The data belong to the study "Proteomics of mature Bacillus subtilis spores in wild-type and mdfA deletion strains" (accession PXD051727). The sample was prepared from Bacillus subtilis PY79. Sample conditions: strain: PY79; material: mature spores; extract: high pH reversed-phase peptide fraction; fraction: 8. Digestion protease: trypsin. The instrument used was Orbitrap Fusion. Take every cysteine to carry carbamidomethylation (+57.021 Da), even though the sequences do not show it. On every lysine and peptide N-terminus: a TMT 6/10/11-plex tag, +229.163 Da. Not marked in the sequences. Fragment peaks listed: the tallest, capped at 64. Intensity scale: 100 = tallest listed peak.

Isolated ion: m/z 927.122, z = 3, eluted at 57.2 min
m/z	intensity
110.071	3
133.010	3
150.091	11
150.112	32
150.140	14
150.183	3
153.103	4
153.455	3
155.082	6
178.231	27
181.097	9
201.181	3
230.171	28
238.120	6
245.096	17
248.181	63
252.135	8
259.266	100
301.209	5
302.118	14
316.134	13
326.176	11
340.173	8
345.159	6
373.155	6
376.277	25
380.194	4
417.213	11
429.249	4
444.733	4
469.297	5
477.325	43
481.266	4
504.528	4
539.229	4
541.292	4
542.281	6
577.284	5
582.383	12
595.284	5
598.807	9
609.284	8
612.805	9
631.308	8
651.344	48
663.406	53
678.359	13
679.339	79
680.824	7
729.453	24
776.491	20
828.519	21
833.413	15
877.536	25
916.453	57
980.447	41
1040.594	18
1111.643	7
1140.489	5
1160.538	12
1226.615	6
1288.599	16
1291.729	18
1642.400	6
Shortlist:
1. ANSGHPGM(+15.99)PMGAAPM(+15.99)AYTLWTK - 50%
2. ANSGHPGMPM(+15.99)GAAPM(+15.99)AYTLWTK - 30%
3. ANSGHPGM(+15.99)PM(+15.99)GAAPMAYTLWTK - 10%
Positional isomers that this scan does not fully resolve.
Organism: Bacillus subtilis; Observed mass: 2778.344 Da
Peak assignments (first sequence):
110.071	3	immonium H
133.010	3	none
150.091	11	none
150.112	32	none
150.140	14	none
150.183	3	none
153.103	4	none
153.455	3	none
155.082	6	none
178.231	27	none
181.097	9	none
201.181	3	none
230.171	28	tag ion
238.120	6	none
245.096	17	none
248.181	63	none
252.135	8	none
259.266	100	none
301.209	5	b1
302.118	14	internal PGM(+15.99)
316.134	13	internal APM(+15.99)
326.176	11	none
340.173	8	b5-NH3++
345.159	6	none
373.155	6	none
376.277	25	y1
380.194	4	none
417.213	11	b7-NH3++
429.249	4	none
444.733	4	none
469.297	5	none
477.325	43	y2
481.266	4	none
504.528	4	none
539.229	4	none
541.292	4	b4-H2O
542.281	6	b4-NH3
577.284	5	none
582.383	12	none
595.284	5	none
598.807	9	none
609.284	8	none
612.805	9	none
631.308	8	none
651.344	48	none
663.406	53	y3
678.359	13	y9++
679.339	79	b5-NH3
680.824	7	none
729.453	24	none
776.491	20	y4
828.519	21	none
833.413	15	b7-NH3
877.536	25	y5
916.453	57	none
980.447	41	b8-NH3
1040.594	18	y6
1111.643	7	y7
1140.489	5	none
1160.538	12	none
1226.615	6	none
1288.599	16	none
1291.729	18	y9-CH4SO
1642.400	6	none